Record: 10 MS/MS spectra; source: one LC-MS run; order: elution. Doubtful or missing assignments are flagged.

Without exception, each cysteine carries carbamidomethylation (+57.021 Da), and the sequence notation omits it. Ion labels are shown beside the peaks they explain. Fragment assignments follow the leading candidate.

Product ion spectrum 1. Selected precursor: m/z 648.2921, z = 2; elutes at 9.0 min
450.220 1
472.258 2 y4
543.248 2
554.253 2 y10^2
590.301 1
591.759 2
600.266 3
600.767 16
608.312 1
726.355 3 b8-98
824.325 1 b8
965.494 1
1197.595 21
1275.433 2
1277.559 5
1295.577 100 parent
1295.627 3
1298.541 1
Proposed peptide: TSPGGRTS(ph)PEAR 0.50; or TSPGGRT(ph)SPEAR 0.05; or another sequence or form 0.45

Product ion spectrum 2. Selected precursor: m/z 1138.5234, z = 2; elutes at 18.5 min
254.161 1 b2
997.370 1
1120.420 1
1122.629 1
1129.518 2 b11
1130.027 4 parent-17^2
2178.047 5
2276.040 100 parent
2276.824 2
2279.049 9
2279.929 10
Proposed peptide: RPSQEQSASASS(ph)GQPQAPLNR 0.45; or another sequence or form 0.55

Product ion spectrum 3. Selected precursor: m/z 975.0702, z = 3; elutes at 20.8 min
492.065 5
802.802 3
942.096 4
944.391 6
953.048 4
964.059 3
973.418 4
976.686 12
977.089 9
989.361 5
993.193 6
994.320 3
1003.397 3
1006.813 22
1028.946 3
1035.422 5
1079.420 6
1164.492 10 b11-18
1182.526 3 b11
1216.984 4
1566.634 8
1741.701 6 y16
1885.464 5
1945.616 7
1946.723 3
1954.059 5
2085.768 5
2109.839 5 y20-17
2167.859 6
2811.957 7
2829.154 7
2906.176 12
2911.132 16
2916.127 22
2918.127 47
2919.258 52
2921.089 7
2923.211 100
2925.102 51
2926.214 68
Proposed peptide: KASS(ph)DLDQASVSPSEEENSESSSESEK 0.15; or KAS(ph)SDLDQASVSPSEEENSESSSESEK 0.15; or KASSDLDQAS(ph)VSPSEEENSESSSESEK 0.10; or another sequence or form 0.60

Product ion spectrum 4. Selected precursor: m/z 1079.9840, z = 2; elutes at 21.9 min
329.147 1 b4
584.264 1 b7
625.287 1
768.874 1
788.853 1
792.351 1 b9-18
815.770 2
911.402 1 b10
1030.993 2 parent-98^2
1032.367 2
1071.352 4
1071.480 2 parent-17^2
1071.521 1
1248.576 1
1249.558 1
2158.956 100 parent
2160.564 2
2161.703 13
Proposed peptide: EGAASPAPETPQPTSPETS(ph)PK 0.25; or EGAASPAPETPQPTS(ph)PETSPK 0.20; or another sequence or form 0.55

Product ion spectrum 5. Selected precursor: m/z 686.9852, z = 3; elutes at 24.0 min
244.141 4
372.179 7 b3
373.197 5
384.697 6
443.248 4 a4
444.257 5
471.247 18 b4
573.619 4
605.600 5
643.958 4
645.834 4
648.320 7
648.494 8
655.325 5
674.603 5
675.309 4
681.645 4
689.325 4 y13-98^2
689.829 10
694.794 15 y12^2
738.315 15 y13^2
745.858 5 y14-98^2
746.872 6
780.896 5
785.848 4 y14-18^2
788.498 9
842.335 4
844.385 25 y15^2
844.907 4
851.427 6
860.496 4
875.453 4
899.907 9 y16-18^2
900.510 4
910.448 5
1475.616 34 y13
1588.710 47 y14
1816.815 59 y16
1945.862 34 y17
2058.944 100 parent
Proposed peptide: IEEVLSPEGS(ph)PSKS(ph)PSKK 0.35; or IEEVLSPEGSPSKS(ph)PS(ph)KK 0.20; or IEEVLSPEGSPS(ph)KS(ph)PSKK 0.10; or IEEVLSPEGS(ph)PSKSPS(ph)KK 0.10; or another sequence or form 0.25

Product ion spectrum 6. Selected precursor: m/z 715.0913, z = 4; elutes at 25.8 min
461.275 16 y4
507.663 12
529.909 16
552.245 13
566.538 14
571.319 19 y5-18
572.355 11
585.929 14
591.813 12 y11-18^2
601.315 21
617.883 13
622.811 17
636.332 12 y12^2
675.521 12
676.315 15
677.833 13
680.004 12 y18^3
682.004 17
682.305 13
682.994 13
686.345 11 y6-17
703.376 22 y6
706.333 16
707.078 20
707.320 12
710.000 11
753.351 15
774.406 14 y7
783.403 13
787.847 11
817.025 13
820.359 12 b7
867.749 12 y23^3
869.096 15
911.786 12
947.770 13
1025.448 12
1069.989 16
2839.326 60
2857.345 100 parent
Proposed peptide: QQSS(ph)PLVNKEEEHAPELSANQTVNK 0.40; or QQSSPLVNKEEEHAPELS(ph)ANQTVNK 0.35; or QQS(ph)SPLVNKEEEHAPELSANQTVNK 0.10

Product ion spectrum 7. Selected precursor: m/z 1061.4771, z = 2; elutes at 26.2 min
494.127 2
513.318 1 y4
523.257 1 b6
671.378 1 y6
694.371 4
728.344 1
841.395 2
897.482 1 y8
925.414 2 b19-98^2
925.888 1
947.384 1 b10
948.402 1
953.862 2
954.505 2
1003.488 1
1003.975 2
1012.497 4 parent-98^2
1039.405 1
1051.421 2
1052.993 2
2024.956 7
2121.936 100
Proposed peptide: ASAGHVAVSS(ph)PT(ph)PETGPLQR 0.60; or ASAGHVAVS(ph)SPT(ph)PETGPLQR 0.20; or ASAGHVAVS(ph)S(ph)PTPETGPLQR 0.05; or another sequence or form 0.15

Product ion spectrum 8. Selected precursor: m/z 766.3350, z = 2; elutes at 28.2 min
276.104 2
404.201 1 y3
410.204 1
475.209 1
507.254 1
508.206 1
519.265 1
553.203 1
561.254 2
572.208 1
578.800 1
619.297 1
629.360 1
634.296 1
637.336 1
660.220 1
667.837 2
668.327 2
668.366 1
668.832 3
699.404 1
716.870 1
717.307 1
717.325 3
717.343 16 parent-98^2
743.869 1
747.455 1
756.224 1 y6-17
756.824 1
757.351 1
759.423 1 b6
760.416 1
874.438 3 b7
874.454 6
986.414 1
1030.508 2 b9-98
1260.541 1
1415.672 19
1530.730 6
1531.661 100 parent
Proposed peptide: RNFELVDSS(ph)PCK 0.50; or RNFELVDS(ph)SPCK 0.40

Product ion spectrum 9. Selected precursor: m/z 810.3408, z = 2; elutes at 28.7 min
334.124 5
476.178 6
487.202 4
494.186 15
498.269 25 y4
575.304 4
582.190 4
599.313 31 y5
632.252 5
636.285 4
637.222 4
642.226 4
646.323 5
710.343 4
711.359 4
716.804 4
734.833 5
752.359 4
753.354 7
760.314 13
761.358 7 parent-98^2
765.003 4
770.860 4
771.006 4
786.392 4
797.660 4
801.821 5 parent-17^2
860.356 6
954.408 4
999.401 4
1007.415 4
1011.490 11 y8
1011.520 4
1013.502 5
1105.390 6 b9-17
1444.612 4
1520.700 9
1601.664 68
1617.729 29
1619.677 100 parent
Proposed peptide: QPSS(ph)EPEWTPEPR 0.65; or QPS(ph)SEPEWTPEPR 0.25

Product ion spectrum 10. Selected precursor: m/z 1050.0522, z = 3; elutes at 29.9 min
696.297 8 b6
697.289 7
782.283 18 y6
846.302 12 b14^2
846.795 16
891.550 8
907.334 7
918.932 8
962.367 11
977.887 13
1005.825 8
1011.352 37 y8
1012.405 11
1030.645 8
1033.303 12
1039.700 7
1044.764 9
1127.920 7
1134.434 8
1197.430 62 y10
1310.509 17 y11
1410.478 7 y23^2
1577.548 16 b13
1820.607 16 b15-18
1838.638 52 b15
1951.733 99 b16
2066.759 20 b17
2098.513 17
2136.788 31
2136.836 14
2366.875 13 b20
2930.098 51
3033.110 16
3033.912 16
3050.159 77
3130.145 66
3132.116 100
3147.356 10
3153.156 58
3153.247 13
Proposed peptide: SQLDDHPES(ph)DDEENFIDANDDEDM(ox)EK 0.85; or S(ph)QLDDHPESDDEENFIDANDDEDM(ox)EK 0.05

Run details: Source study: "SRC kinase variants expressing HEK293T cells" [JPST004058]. The sample was obtained from Homo sapiens. HEK293T cells expressing GFP-fused SRC kinase domain variants were compared with GFP-only control cells. Phosphopeptides were enriched and analysed by phosphoproteomics to study the effects of the variants. Sample details: strain: HEK293T; material: cell lysate; extract: TiO2 phosphopeptide enrichment; genotype: GFP only (control). Proteolysis: trypsin.